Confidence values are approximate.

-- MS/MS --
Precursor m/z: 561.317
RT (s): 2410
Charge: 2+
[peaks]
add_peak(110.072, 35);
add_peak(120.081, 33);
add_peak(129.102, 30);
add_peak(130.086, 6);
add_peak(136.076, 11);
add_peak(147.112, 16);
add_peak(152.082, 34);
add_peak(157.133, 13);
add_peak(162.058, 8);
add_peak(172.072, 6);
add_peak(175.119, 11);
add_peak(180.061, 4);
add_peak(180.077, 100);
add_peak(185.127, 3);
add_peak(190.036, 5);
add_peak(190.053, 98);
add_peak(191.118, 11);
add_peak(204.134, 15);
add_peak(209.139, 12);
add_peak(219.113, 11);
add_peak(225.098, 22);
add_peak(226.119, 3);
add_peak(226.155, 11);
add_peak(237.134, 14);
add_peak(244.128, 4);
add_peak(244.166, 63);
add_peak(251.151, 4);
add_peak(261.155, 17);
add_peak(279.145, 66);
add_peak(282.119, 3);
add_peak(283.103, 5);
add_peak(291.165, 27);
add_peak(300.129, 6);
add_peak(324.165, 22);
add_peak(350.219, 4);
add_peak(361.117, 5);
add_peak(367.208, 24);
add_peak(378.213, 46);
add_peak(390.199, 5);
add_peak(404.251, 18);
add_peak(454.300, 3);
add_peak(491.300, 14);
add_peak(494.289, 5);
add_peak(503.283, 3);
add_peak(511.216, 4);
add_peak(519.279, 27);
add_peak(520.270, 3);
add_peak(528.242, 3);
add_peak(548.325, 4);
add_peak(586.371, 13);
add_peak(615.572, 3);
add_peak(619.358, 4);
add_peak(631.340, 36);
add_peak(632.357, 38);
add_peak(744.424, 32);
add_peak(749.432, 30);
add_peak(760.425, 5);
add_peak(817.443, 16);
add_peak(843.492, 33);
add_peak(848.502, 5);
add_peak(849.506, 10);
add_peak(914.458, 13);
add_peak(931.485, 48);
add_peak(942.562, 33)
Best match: [Acetyl]-HVVLGAIENK
Confidence: 99%
Formula: C50H84N14O15
Matched intensity: 45%
Bonds covered: 9 of 9
Protein's organism: Homo sapiens
Measured neutral mass: 1120.619 Da
Assignments:
- 110.07: H immonium
- 129.10: y1-18
- 130.09: y1-17
- 147.11: y1
- 152.08: a1
- 157.13: int. AI-28
- 180.08: b1
- 185.13: int. AI
- 244.13: y2-17
- 251.15: a2
- 261.16: y2
- 279.15: b2
- 350.22: a3
- 378.21: b3
- 390.20: y3
- 491.30: b4
- 503.28: y4
- 548.33: b5
- 619.36: b6
- 631.34: y6
- 744.42: y7
- 843.49: y8
- 942.56: y9

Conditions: Taxonomy: Homo sapiens. Digestion protease: trypsin. Peptide fragmentation: HCD.